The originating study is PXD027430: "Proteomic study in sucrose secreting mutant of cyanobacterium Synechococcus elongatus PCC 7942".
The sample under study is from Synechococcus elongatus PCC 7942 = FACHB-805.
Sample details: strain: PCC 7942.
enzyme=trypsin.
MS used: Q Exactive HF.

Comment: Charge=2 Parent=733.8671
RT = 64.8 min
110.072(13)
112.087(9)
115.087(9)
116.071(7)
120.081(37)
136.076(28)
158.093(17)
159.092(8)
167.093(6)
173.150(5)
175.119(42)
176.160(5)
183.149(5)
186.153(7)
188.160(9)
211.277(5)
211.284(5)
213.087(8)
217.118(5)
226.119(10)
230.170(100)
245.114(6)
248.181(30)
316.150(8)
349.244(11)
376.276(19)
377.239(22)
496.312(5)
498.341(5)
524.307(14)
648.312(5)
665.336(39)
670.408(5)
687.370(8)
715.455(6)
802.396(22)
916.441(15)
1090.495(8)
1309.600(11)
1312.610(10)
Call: [TMT6plex]-FFYN[Deamidated]NFQTR
Conf.: 99%
Competing matches: none in contention
Calculated mass: 1465.7193 Da | Explained intensity: 65%
Assigned peaks:
| m/z | ion |
|---|---|
| 112.09 | immonium R-NH3 |
| 120.08 | immonium F |
| 136.08 | immonium Y |
| 158.09 | y1-NH3 |
| 175.12 | y1 |
| 230.17 | tag ion |
| 349.24 | a1 |
| 377.24 | b1 |
| 496.31 | a2 |
| 524.31 | b2 |
| 648.31 | y5-NH3 |
| 665.34 | y5 |
| 687.37 | b3 |
| 802.40 | b4 |
| 916.44 | b5 |
| 1090.50 | y8 |